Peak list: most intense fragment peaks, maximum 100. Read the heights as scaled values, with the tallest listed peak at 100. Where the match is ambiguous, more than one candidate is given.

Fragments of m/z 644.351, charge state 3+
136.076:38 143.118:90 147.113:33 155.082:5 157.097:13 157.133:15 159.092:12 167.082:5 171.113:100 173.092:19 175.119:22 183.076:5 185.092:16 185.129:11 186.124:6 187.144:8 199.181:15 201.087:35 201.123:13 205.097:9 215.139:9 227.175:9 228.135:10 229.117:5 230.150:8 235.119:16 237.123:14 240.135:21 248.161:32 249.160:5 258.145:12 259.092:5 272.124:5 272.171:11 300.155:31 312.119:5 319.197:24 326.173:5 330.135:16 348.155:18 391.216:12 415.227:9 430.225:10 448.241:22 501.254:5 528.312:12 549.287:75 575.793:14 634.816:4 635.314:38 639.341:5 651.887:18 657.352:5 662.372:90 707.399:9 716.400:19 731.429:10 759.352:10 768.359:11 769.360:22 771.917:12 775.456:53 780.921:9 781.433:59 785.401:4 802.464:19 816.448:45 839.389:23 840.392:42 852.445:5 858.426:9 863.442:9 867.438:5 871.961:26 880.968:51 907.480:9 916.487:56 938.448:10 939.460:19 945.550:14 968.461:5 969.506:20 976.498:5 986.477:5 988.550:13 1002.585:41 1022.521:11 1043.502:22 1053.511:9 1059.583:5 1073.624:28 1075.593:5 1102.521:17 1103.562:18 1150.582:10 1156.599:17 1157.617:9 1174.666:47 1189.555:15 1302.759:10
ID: VAEAEEKTAGGLLLTEATK, probability 0.99
Mods: none | Molecular formula: C83H143N21O31 | Share of listed intensity explained: 62% | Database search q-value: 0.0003
Interpreted peaks: y1 147.11; y2 248.16; y3 319.20; y4 448.24; y5 549.29; y6 662.37; y7 775.46; y9 945.55; y10 1002.59; y11 1073.62; y12 1174.67; y13 1302.76; y13^2 651.89; y14^2 716.40; y15^2 780.92; y16^2 816.45; y17^2 880.97; y18^2 916.49; b2 171.11; b3 300.16; b8 858.43; b10 986.48; b11 1043.50; b12 1156.60; y2-18 230.15; y4-18 430.23; y11-18^2 528.31; y14-18^2 707.40; y15-18^2 771.92; y17-18^2 871.96; y18-18^2 907.48; b10-18 968.46; a2 143.12; int TA-18 155.08; int TA 173.09; int AE-18 183.08; int LT-28 187.14; int LL-28 199.18; int AE 201.09; int LT 215.14; int LL 227.18; int GGL 228.14; int EK-18 240.14; int EK 258.15; int EE 259.09; int AEA 272.12

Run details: For digestion, trypsin was used. MS/MS acquired on Q Exactive HF.